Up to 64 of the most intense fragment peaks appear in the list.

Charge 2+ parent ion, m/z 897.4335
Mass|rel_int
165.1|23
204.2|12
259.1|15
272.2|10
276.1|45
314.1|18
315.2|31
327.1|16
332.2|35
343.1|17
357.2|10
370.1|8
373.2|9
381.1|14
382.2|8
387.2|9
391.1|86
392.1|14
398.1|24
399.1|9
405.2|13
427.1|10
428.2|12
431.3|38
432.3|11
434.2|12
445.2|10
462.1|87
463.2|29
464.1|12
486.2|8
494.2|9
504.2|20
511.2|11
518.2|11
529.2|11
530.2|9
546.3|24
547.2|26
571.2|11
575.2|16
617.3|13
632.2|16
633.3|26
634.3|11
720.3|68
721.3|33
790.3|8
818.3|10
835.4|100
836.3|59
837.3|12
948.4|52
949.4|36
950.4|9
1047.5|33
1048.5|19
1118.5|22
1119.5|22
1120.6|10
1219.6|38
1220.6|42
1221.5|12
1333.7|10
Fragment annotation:
y2 +GK: 204.2
y3 +Q: 332.2
y4 +V: 431.3
y5 +D: 546.3
y6 +S: 633.3
y7 +S: 720.3
y8 +N[Deamidated]: 835.4
y9 +I: 948.4
y10 +V: 1047.5
y11 +A: 1118.5
y12 +T: 1219.6
b2 +M[Oxidation]Q: 276.1
b3 +D: 391.1
b4 +A: 462.1
b5 +I: 575.2
y3-H2O: 314.1
y3-NH3: 315.2
y5-NH3: 529.2
y8-NH3: 818.3
b2-NH3: 259.1
b3-H2O: 373.2
b4-NH3: 445.2
a4: 434.2
a5: 547.2
b3 isotope: 392.1
y4 isotope: 432.3
b4 isotope: 463.2
y6 isotope: 634.3
y7 isotope: 721.3
y8 isotope: 836.3
y9 isotope: 949.4
y10 isotope: 1048.5
Assignment: M[Oxidation]QDAITAVIN[Deamidated]SSDVQGK
Estimated probability: 0.95
Formula: C73H124N20O30S | Calculated mass: 1792.8513 Da | Backbone bonds with an ion: 14 of 16 | Protein match: Allophycocyanin, beta subunit (Tery_3649, Q10YG1) | Protein positions: 1-17 | Taxon: Trichodesmium erythraeum | Precursor neutral mass: 1792.852 Da | Residues the ladder does not order: M1-Q2, G16-K17

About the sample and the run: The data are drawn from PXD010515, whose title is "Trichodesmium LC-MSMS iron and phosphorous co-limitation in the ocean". In terms of species, the sample is from Trichodesmium erythraeum IMS101. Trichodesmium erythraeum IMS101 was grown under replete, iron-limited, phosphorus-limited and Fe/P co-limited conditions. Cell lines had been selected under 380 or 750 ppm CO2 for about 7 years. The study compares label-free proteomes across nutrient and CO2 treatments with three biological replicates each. Experimental condition: strain: IMS101. The proteins underwent trypsin digestion. MS/MS acquired on Orbitrap Fusion. The fragment scans are low resolution (about ±0.5 m/z).